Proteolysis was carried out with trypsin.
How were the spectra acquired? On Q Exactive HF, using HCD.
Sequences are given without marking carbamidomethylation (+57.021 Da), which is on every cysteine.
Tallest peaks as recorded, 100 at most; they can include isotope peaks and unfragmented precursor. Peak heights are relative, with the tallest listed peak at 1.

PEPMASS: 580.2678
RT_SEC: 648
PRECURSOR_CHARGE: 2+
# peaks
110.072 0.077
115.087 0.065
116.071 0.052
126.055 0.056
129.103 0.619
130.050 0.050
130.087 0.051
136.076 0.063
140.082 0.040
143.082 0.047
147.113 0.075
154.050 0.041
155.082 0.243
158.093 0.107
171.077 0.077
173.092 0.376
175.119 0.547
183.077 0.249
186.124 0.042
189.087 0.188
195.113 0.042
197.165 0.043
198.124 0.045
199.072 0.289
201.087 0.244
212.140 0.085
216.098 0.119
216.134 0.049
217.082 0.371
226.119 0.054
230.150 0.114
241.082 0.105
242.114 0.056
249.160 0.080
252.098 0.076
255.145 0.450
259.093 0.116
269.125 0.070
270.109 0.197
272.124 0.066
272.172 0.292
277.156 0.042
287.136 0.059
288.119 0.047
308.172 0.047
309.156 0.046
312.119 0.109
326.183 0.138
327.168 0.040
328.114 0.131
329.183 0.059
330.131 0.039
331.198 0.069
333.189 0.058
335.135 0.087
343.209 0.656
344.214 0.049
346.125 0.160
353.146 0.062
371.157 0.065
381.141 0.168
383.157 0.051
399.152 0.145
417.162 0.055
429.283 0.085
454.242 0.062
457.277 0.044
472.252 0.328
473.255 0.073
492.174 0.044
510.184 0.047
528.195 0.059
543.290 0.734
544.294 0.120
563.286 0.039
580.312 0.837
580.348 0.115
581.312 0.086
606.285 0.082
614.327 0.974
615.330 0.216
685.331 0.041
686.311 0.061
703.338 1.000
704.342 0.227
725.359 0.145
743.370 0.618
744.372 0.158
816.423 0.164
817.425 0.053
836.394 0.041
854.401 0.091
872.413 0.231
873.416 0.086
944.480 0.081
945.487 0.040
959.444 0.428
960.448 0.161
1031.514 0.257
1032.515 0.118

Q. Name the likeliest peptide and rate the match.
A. {"EASEEAAEAPR": "99%"}

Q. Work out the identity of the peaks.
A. {"175.119": "y1 +R", "272.172": "y2 +P", "343.209": "y3 +A", "472.252": "y4 +E", "543.290": "y5 +A", "614.327": "y6 +A", "743.370": "y7 +E", "872.413": "y8 +E", "959.444": "y9 +S", "201.087": "b2 +EA", "288.119": "b3 +S", "417.162": "b4 +E", "158.093": "y1-NH3", "255.145": "y2-NH3", "326.183": "y3-NH3", "454.242": "y4-H2O", "725.359": "y7-H2O", "854.401": "y8-H2O", "183.077": "b2-H2O", "270.109": "b3-H2O", "399.152": "b4-H2O", "528.195": "b5-H2O", "173.092": "a2", "115.087": "AA-CO internal", "143.082": "AA internal", "189.087": "SE-CO internal", "199.072": "SE-H2O internal", "217.082": "SE internal", "241.082": "EE-H2O internal", "259.093": "EE internal", "272.124": "EAA internal", "312.119": "EEA-H2O internal", "328.114": "SEE-H2O internal", "330.131": "EEA internal", "346.125": "SEE internal", "344.214": "y3 isotope", "473.255": "y4 isotope", "544.294": "y5 isotope", "615.330": "y6 isotope", "744.372": "y7 isotope", "873.416": "y8 isotope", "960.448": "y9 isotope"}

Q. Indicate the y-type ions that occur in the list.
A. y1, y2, y3, y4, y5, y6, y7, y8 and y9.

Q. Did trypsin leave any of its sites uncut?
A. It has none.

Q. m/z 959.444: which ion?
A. m/z 959.444, ion y9, the last 9 residues (SEEAAEAPR), charge 1+.